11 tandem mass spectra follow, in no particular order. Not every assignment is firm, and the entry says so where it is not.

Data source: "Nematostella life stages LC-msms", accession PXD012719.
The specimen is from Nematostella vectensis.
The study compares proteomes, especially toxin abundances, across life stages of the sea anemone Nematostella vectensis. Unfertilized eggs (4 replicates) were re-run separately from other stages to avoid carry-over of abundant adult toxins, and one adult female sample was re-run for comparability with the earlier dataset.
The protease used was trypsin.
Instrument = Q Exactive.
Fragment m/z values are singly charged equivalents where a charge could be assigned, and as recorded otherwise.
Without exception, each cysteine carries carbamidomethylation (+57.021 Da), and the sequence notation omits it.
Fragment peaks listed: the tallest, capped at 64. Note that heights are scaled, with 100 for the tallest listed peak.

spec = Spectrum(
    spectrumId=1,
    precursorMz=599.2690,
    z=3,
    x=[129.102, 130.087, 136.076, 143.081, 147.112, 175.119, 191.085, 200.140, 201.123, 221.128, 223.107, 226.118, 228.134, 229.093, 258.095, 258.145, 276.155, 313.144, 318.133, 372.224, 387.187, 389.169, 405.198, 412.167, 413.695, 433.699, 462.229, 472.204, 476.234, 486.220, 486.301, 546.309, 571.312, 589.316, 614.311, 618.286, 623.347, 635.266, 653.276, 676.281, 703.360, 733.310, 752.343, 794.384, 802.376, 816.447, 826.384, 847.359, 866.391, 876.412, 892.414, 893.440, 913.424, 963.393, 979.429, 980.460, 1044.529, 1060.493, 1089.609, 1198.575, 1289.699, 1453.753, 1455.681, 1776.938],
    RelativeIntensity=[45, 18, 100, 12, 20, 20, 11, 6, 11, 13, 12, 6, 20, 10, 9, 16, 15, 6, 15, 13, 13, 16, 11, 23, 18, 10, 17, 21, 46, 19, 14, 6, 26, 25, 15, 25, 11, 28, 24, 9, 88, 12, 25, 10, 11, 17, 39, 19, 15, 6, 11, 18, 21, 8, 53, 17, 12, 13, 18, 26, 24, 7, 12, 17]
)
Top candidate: NKLEEMGFNDGDANNK (prob. 90%)
Mods: none
Elemental formula: C73H114N22O29S
Precursor error: +0.5 ppm
Matched intensity: 13%
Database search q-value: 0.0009
Source protein: Septin (NEMVEDRAFT_v1g169560, A7SE59)
Position in protein: 303-318
Precursor neutral mass: 1794.785 Da
Order not fixed by the main ion series: N1-E5, M6-G7, G11-N15
Explained peaks: 129.102 -> y1-H2O, 130.087 -> y1-NH3, 147.112 -> y1, 226.118 -> b2-NH3, 614.311 -> b5, 618.286 -> y6, 733.310 -> y7, 802.376 -> b7, 847.359 -> y8

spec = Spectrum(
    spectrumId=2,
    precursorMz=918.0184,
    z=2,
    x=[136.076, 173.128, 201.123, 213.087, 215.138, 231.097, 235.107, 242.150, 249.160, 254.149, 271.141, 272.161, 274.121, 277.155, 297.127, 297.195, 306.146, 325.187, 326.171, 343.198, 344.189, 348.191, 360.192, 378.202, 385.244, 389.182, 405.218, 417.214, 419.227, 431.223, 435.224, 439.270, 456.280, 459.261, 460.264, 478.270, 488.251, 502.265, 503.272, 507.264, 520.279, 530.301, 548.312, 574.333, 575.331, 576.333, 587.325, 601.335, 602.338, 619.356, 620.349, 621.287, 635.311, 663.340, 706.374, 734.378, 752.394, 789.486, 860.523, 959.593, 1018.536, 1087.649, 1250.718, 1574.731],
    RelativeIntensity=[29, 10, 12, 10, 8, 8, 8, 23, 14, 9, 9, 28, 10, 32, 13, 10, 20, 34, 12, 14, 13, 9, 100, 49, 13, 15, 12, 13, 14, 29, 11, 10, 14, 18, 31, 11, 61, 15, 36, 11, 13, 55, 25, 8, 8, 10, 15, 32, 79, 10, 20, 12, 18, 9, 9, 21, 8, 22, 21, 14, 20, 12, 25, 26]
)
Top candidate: ETLLQYQVAPIFAITK (prob. 90%)
Mods: none
Elemental formula: C87H139N19O24
Precursor error: -1.0 ppm
Matched intensity: 12%
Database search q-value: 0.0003
Source protein: Integrin beta (NEMVEDRAFT_v1g80868, A7RGD5)
Position in protein: 295-310
Precursor neutral mass: 1834.022 Da
Order not fixed by the main ion series: E1-T2, L3-Q5, P10-K16
Explained peaks: 136.076 -> Imm-Y, 213.087 -> b2-H2O, 231.097 -> b2, 326.171 -> b3-H2O, 789.486 -> y7, 860.523 -> y8, 959.593 -> y9, 1087.649 -> y10, 1250.718 -> y11

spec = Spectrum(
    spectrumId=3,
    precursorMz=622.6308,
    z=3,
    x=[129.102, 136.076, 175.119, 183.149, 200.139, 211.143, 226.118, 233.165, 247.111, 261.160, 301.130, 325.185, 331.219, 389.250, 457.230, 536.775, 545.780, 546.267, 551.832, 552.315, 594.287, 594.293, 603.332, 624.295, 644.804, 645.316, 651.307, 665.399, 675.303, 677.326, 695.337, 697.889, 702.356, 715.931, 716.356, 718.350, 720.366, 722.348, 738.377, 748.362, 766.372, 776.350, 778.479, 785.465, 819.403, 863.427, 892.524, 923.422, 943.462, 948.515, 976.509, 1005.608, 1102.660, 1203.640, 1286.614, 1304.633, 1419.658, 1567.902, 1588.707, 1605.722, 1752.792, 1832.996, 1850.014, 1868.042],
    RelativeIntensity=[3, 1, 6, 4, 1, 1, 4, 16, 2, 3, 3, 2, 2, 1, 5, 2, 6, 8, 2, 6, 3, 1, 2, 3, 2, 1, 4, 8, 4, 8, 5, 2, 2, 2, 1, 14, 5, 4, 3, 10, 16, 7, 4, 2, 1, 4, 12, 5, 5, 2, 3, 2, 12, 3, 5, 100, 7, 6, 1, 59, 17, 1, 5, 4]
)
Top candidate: unidentified
Precursor neutral mass: 1864.871 Da

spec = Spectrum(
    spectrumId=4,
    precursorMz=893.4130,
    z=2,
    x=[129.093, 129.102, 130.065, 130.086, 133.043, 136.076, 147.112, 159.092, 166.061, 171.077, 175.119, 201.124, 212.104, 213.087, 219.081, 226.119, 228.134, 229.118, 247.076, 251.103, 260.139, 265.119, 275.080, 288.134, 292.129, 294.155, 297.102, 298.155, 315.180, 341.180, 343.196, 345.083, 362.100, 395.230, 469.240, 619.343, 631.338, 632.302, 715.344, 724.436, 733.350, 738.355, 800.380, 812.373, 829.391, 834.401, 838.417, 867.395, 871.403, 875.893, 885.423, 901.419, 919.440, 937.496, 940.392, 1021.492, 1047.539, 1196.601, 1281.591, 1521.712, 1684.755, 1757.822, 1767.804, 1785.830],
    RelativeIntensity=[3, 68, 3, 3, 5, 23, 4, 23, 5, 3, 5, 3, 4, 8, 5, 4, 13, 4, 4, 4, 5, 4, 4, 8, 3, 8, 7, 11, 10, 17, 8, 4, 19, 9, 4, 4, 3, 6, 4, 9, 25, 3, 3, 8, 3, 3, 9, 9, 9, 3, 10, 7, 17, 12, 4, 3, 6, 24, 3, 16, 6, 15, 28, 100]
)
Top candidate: DSCNICVVTNDIFTK (prob. 90%)
Mods: only the fixed ones
Elemental formula: C74H120N20O27S2
Precursor error: +2.3 ppm
Matched intensity: 21%
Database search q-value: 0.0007
Precursor neutral mass: 1784.811 Da
Order not fixed by the main ion series: D1-I5, C6-V7, T9-I12, F13-T14
Explained peaks: 129.102 -> y1-H2O, 130.086 -> y1-NH3, 133.043 -> Imm-C(cam), 147.112 -> y1, 345.083 -> b3-H2O, 395.230 -> y3, 838.417 -> y7, 937.496 -> y8, 1196.601 -> y10

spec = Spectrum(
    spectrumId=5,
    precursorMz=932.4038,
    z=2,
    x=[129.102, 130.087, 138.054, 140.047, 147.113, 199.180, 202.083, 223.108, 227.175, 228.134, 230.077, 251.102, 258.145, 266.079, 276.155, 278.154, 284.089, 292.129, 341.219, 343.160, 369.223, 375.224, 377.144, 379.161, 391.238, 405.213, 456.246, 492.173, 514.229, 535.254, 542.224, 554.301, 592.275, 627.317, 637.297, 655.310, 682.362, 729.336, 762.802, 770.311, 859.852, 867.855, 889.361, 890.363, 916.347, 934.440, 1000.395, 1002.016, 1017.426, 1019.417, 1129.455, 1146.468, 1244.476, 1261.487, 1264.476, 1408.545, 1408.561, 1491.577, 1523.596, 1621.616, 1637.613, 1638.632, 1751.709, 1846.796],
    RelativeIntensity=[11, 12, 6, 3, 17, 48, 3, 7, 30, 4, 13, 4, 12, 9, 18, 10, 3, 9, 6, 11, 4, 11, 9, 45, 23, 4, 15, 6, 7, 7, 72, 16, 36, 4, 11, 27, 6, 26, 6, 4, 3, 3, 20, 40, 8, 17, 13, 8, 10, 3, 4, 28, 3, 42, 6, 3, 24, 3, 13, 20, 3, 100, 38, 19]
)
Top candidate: ILNDFDEQCHGCVEK (prob. 99%)
Mods: only the fixed ones
Elemental formula: C77H118N22O28S2
Precursor error: +0.2 ppm
Matched intensity: 43%
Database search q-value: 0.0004
Source protein: Mesencephalic astrocyte-derived neurotrophic factor homolog (NEMVEDRAFT_v1g84327, A7RKA3)
Position in protein: 31-45
Precursor neutral mass: 1862.793 Da
Order not fixed by the main ion series: none
Explained peaks: 129.102 -> y1-H2O, 130.087 -> y1-NH3, 147.113 -> y1, 199.180 -> a2, 227.175 -> b2, 258.145 -> y2-H2O, 276.155 -> y2, 341.219 -> b3, 343.160 -> internal-LND, 375.224 -> y3, 377.144 -> internal-NDF, 456.246 -> b4, 492.173 -> internal-NDFD, 535.254 -> y4, 592.275 -> y5, 729.336 -> y6, 889.361 -> y7, 1000.395 -> y8-NH3, 1017.426 -> y8, 1146.468 -> y9, 1244.476 -> y10-NH3, 1261.487 -> y10, 1408.561 -> y11, 1523.596 -> y12, 1637.613 -> y13

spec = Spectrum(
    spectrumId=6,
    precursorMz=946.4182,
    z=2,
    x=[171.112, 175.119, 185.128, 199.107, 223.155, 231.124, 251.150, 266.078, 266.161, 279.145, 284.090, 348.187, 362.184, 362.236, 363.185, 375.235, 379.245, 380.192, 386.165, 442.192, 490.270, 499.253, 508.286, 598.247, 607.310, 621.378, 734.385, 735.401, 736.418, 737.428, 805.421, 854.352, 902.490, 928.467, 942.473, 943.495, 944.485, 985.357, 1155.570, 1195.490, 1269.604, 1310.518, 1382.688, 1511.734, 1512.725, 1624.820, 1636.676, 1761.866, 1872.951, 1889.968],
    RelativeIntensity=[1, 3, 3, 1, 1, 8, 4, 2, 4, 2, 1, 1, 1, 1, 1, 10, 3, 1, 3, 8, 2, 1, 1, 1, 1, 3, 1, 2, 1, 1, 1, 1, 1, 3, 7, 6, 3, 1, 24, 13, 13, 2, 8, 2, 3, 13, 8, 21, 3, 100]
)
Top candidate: ALAPTQDPICCACASEK (prob. 90%)
Mods: only the fixed ones
Elemental formula: C76H126N22O28S3
Precursor error: -2.9 ppm
Matched intensity: 10%
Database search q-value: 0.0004
Source protein: WD repeat-containing protein 35 (NEMVEDRAFT_v1g200609, A7RQI9)
Position in protein: 488-504
Precursor neutral mass: 1890.822 Da
Order not fixed by the main ion series: A1-L2, P4-Q6, P8-I9, C10-A14, S15-K17
Explained peaks: 185.128 -> b2, 363.185 -> y3, 598.247 -> y10 2+, 854.352 -> y15 2+, 985.357 -> y8, 1195.490 -> y10, 1310.518 -> y11, 1636.676 -> y14

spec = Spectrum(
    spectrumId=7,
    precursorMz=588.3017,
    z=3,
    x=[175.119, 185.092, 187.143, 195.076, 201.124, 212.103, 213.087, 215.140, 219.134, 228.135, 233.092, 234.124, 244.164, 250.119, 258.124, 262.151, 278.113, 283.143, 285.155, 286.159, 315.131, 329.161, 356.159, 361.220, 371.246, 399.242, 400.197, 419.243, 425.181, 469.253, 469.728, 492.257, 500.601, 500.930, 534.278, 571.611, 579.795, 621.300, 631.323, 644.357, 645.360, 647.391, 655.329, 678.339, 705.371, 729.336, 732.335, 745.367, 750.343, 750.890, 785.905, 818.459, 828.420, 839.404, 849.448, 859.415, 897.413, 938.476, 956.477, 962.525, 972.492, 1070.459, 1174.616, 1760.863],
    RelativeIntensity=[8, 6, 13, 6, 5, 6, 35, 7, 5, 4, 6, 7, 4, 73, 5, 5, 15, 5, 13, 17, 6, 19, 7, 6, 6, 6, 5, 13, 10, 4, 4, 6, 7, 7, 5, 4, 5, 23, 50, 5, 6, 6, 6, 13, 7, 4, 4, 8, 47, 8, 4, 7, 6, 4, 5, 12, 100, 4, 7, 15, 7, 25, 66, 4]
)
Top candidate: NPEISHILNNPDLMR (prob. 90%)
Mods: none
Elemental formula: C75H123N23O24S
Precursor error: +0.0 ppm
Matched intensity: 13%
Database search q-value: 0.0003
Source protein: Ubiquitin-like domain-containing protein (NEMVEDRAFT_v1g132153, A7SUC7)
Position in protein: 195-209
Precursor neutral mass: 1761.883 Da
Order not fixed by the main ion series: N1-P2, E3-I7, P11-D12, L13-M14
Explained peaks: 175.119 -> y1, 195.076 -> b2-NH3, 212.103 -> b2, 419.243 -> y3, 631.323 -> y5, 745.367 -> y6, 859.415 -> y7, 972.492 -> y8

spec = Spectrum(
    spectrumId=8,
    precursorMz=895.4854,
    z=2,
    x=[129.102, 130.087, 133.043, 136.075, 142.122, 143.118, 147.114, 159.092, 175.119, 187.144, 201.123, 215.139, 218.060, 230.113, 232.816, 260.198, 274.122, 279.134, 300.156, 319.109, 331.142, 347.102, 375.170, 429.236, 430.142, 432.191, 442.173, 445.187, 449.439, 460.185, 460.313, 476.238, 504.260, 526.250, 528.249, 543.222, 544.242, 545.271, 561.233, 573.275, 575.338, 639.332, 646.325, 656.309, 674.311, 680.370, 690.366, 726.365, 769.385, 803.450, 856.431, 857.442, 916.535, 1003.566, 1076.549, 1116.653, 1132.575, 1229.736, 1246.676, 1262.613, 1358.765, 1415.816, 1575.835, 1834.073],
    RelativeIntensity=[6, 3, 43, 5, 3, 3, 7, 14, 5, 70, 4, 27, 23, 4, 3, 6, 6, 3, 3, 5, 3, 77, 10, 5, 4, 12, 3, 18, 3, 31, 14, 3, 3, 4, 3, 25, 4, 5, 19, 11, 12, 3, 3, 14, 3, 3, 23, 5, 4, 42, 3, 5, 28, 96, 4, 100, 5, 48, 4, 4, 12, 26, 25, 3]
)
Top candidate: TICGEILSLLDDSLIK (prob. 99%)
Mods: only the fixed ones
Elemental formula: C78H136N18O27S
Precursor error: +1.1 ppm
Matched intensity: 86%
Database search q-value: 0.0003
Source protein: 14-3-3 domain-containing protein (NEMVEDRAFT_v1g104509, A7S4S2)
Position in protein: 96-111
Precursor neutral mass: 1788.956 Da
Order not fixed by the main ion series: T1-I2, S13-L14
Explained peaks: 129.102 -> y1-H2O, 130.087 -> y1-NH3, 133.043 -> Imm-C(cam), 147.114 -> y1, 187.144 -> a2, 201.123 -> internal-LS, 215.139 -> b2, 218.060 -> internal-CG, 260.198 -> y2, 274.122 -> internal-IC, 300.156 -> internal-GEI, 331.142 -> internal-ICG, 347.102 -> internal-CGE, 375.170 -> b3, 429.236 -> internal-SLLD, 432.191 -> b4, 460.185 -> internal-ICGE, 460.313 -> y4, 543.222 -> b5-H2O, 561.233 -> b5, 575.338 -> y5, 646.325 -> a6, 656.309 -> b6-H2O, 674.311 -> b6, 690.366 -> y6, 769.385 -> b7-H2O, 803.450 -> y7, 856.431 -> b8-H2O, 916.535 -> y8, 1003.566 -> y9, 1116.653 -> y10, 1229.736 -> y11, 1358.765 -> y12, 1415.816 -> y13, 1575.835 -> y14

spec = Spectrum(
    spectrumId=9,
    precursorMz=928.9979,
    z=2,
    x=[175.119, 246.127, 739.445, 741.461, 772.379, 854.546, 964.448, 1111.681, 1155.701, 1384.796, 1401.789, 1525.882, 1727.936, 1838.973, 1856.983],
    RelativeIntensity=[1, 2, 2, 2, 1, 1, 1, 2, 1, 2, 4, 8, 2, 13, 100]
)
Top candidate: ESDLQELFRPLGPISR (prob. 90%)
Mods: none
Elemental formula: C82H133N23O26
Precursor error: +1.1 ppm
Matched intensity: 80%
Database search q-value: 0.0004
Source protein: Eukaryotic translation initiation factor 3 subunit G (v1g171563, A7SKE9)
Position in protein: 225-240
Precursor neutral mass: 1855.981 Da
Order not fixed by the main ion series: S2-D3, L4-E6, L7-R9, P10-S15
Explained peaks: 175.119 -> y1, 739.445 -> y7, 1155.701 -> y10, 1525.882 -> y13, 1727.936 -> y15, 1856.983 -> parent

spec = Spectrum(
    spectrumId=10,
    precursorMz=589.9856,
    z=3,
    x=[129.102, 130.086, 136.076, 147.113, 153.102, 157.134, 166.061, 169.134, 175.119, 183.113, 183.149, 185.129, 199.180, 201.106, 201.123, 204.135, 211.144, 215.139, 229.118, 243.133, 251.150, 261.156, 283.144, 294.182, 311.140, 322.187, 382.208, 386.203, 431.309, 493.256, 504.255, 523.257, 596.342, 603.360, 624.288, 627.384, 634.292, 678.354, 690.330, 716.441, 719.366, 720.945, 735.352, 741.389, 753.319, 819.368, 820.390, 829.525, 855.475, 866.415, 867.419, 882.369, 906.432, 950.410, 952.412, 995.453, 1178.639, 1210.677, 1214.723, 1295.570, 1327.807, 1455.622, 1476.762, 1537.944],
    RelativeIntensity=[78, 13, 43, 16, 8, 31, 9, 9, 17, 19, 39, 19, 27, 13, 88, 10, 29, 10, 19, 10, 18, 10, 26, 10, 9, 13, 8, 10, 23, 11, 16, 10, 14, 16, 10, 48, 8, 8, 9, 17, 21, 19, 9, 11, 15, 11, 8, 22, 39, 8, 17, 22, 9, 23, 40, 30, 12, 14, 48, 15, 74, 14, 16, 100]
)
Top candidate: STLGGAVGGAAAPMPGNIVK (prob. 60%)
Precursor neutral mass: 1766.935 Da
Explained peaks: 129.102 -> y1-H2O, 130.086 -> y1-NH3, 147.113 -> y1, 627.384 -> y6, 741.389 -> y7-NH3, 855.475 -> y8

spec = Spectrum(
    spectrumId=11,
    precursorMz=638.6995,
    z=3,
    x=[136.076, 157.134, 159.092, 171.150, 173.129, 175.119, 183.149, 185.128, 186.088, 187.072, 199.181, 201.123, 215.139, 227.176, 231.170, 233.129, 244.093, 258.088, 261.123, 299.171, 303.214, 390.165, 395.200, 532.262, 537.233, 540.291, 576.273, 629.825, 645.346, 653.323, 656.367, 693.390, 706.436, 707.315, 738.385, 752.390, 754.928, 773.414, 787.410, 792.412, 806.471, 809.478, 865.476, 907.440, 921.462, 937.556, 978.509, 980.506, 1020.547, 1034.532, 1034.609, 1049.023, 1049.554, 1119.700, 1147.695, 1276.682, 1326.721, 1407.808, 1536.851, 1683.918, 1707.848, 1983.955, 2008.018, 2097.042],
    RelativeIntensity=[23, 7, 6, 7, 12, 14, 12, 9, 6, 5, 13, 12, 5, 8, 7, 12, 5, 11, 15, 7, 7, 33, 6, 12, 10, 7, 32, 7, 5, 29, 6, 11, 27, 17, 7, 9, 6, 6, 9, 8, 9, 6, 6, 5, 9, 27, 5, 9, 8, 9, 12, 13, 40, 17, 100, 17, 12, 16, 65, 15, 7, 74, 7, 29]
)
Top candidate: RNKPVTLQPIPYEFVI (prob. 90%)
Mods: none
Elemental formula: C91H144N22O23
Precursor error: -0.4 ppm
Matched intensity: 34%
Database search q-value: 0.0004
Source protein: Large ribosomal subunit protein eL21 (NEMVEDRAFT_v1g237086, A7SBD1)
Position in protein: 145-160
Precursor neutral mass: 1913.077 Da
Order not fixed by the main ion series: R1-Q8, P11-Y12, V15-I16
Explained peaks: 136.076 -> Imm-Y, 231.170 -> y2, 390.165 -> internal-PYE, 537.233 -> internal-PYEF, 937.556 -> b8, 1034.609 -> b9, 1119.700 -> a10, 1147.695 -> b10, 1407.808 -> b12, 1536.851 -> b13, 1683.918 -> b14